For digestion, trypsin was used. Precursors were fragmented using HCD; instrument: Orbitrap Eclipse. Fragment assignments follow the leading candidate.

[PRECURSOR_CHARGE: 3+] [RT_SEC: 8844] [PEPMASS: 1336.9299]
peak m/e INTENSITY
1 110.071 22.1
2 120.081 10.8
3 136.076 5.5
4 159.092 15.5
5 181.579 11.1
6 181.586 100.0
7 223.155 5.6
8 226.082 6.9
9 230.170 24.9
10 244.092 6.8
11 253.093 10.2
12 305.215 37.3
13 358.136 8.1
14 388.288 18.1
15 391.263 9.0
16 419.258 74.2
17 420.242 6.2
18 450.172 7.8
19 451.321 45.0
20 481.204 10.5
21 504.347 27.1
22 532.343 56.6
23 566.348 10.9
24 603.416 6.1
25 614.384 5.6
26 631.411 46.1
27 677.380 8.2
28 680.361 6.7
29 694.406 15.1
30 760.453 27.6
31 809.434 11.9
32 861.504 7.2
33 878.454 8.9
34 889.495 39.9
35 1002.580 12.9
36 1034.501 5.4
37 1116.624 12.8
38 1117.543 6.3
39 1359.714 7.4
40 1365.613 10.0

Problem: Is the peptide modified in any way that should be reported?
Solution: Yes, the peptide carries a TMTpro tag on the N-terminus, phosphorylation on S23 and a TMTpro tag on K27.

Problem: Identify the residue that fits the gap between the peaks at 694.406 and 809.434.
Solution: Between the peaks lies a gap of 115.028, matching aspartate (D), for which the residue mass is 115.027.

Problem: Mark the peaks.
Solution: y1 +K[TMTpro] 451.321 | y2 +D 566.348 | y3 +Q 694.406 | y4 +D 809.434 | b1 +[TMTpro]-N 419.258 | b2 +I 532.343 | b3 +V 631.411 | b4 +E 760.453 | b5 +E 889.495 | b6 +L 1002.580 | b7 +N 1116.624 | b9 +NE 1359.714 | y3-NH3 677.380 | y5-H3PO4 878.454 | y9-H3PO4 1365.613 | b3-NH3 614.384 | a1 391.263 | a2 504.347 | a3 603.416 | a5 861.504 | int(NE-H2O) 226.082 | int(NE) 244.092 | int(DH) 253.093 | int(NNE) 358.136 | int(DHID) 481.204 | H immonium 110.071 | F immonium 120.081 | W immonium 159.092 | cleaved tag 305.215

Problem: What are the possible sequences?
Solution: [TMTpro]-NIVEELNNEMDFWQNDHIDDEQS[Phospho]DQDK[TMTpro]
Probability: 99%
Next best: none

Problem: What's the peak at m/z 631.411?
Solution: Peak at m/z 631.411, assigned b3: the first 3 residues (NIV), charge 1+.

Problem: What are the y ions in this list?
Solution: y1, y2, y3 and y4.

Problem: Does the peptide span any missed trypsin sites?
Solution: No site was missed.

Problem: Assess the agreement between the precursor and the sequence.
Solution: Using the theoretical m/z of 1336.9291, one obtains an error of +0.6 ppm.